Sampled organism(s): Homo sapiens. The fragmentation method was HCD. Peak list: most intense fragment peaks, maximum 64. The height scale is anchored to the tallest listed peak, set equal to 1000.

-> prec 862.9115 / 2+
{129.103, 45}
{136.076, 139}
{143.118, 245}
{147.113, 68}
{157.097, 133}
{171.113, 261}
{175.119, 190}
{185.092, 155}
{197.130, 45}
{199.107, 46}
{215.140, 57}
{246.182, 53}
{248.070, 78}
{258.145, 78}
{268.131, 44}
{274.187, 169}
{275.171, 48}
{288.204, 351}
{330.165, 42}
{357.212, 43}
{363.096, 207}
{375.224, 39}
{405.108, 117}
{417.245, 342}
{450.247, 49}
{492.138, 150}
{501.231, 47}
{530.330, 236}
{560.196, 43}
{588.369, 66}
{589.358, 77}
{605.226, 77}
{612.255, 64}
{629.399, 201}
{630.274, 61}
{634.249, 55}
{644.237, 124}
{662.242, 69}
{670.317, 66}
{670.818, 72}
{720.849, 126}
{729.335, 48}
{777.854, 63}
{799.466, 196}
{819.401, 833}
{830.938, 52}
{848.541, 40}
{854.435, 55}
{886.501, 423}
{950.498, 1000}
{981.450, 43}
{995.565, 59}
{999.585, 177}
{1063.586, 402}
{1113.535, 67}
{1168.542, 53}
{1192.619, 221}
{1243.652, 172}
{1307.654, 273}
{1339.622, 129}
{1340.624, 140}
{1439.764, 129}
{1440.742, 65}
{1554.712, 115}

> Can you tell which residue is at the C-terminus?
R = arginine.

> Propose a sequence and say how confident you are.
GISC[Carbamidomethyl]DELSSM[Oxidation]VLELR
Match confidence: near certain

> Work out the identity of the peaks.
175.119: y1+ | 288.204: y2+ | 417.245: y3+ | 530.330: y4+ | 629.399: y5+ | 950.498: y8+ | 1063.586: y9+ | 1192.619: y10+ | 1307.654: y11+ | 1554.712: y13+ | 777.854: y13++ | 171.113: b2+ | 258.145: b3+ | 662.242: b6+ | 799.466: y7-CH4SO+ | 886.501: y8-CH4SO+ | 999.585: y9-CH4SO+ | 1243.652: y11-CH4SO+ | 644.237: b6-H2O+ | 143.118: a2+ | 634.249: a6+ | 248.070: internal SC[Carbamidomethyl] | 330.165: internal ELS | 363.096: internal SC[Carbamidomethyl]D | 405.108: internal C[Carbamidomethyl]DE | 492.138: internal SC[Carbamidomethyl]DE